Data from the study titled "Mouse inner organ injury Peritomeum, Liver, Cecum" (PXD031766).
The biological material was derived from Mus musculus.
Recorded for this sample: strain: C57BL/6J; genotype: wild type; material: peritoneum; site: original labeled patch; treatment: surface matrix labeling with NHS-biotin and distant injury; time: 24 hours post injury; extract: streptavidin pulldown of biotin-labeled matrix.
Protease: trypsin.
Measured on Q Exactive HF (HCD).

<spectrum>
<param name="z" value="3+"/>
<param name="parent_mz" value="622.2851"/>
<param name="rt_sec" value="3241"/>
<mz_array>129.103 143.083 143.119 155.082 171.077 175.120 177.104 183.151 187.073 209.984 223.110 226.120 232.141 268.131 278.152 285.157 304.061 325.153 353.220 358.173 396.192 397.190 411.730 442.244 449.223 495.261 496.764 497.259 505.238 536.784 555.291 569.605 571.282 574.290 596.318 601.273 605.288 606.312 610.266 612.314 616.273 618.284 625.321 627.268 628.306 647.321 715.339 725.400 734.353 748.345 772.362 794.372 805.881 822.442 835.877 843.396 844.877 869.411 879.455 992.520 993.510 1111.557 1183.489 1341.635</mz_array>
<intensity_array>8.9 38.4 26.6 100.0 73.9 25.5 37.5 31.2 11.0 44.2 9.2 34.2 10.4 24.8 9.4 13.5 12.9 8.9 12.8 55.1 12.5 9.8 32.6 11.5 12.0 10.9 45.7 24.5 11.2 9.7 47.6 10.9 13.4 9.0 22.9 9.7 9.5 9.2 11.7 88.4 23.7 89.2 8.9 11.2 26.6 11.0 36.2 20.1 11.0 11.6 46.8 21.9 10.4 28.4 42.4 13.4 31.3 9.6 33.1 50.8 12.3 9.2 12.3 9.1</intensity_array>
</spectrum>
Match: unknown